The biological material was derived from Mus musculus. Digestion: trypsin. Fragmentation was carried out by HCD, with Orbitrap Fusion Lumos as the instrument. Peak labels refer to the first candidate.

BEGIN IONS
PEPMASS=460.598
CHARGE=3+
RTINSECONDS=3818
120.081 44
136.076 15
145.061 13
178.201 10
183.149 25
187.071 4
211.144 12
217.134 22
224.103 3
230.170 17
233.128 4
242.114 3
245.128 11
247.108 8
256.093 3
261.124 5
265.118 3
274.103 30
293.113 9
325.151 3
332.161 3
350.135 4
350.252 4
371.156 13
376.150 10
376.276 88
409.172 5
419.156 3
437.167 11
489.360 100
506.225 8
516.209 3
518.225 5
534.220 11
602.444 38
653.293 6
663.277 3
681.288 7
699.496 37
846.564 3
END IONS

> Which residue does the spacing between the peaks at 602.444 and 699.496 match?
The gap equals 97.052 and corresponds to proline (P), which has a residue mass of 97.053.

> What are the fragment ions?
376.276 [y1 +K[+229.1629]], 489.360 [y2 +I], 602.444 [y3 +L], 699.496 [y4 +P], 350.252 [y4^2], 846.564 [y5 +F], 145.061 [b2 +SG], 274.103 [b3 +E], 437.167 [b4 +Y], 534.220 [b5 +P], 681.288 [b6 +F], 256.093 [b3-18], 419.156 [b4-18], 516.209 [b5-18], 663.277 [b6-18], 409.172 [a4], 506.225 [a5], 653.293 [a6], 183.149 [internal-PL-28], 187.071 [internal-GE], 211.144 [internal-PL], 217.134 [internal-PF-28], 233.128 [internal-YP-28], 245.128 [internal-PF], 261.124 [internal-YP], 265.118 [internal-EY-28], 293.113 [internal-EY], 350.135 [internal-GEY], 120.081 [immonium F], 136.076 [immonium Y], 230.170 [whole tag]

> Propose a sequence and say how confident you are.
SGEYPFPLIK[+229.1629]
Reliability: 99%